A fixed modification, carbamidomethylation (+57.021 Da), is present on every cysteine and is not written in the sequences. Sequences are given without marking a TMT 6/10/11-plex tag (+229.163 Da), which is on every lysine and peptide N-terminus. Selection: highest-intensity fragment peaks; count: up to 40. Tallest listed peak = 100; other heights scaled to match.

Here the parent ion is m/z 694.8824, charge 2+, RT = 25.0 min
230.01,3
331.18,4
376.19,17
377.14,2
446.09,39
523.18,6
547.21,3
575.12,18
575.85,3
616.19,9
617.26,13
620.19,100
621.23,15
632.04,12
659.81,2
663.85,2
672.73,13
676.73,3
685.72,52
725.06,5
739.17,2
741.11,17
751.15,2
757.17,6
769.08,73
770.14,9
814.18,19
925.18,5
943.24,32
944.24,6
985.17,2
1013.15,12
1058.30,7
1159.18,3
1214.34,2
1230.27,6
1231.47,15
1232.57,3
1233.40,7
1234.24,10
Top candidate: TDEGHPFK (firm)
Modified residues: only the fixed ones
Matched intensity: 82%
Organism: Mus musculus
Observed mass: 1387.750 Da
Order not fixed by the main ion series: none
Assigned peaks: b1 = 331.18 | y1 = 376.19 | y1 13C = 377.14 | b2 = 446.09 | y2 = 523.18 | a3 = 547.21 | b3 = 575.12 | y3 = 620.19 | y3 13C = 621.23 | b4 = 632.04 | prec-H2O²⁺ = 685.72 | y4-H2O = 739.17 | a5 = 741.11 | b5-H2O = 751.15 | y4 = 757.17 | b5 = 769.08 | b5 13C = 770.14 | y5 = 814.18 | y6-H2O = 925.18 | y6 = 943.24 | y6 13C = 944.24 | a7 = 985.17 | b7 = 1013.15 | y7 = 1058.30

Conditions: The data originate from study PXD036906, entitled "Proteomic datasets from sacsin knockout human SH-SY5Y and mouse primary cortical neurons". The biological material was derived from Mus musculus. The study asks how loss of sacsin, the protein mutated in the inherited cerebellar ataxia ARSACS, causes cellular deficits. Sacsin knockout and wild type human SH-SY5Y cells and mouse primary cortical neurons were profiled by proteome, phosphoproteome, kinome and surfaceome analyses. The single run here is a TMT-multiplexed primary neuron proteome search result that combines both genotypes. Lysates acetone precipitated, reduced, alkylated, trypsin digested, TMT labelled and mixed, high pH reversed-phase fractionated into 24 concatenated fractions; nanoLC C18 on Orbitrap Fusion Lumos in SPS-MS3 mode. Protease for the digest: trypsin. Fragmentation technique: CID. Fragment masses are of low resolution, good to about 0.5 m/z.